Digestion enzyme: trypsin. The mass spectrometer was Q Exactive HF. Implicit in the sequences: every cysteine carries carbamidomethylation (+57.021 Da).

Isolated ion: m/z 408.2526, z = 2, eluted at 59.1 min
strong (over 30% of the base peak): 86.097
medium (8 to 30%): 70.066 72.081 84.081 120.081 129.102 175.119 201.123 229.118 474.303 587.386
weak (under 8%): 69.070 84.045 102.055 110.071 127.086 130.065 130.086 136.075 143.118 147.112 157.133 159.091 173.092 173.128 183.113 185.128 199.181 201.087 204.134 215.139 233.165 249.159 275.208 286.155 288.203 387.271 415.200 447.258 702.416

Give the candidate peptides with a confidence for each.
* LDLSVIR (99%)

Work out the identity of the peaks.
y1 175.119, y2 288.203, y3 387.271, y4 474.303, y5 587.386, y6 702.416, b2 229.118, a2 201.123, V immonium 72.081, L/I immonium 86.097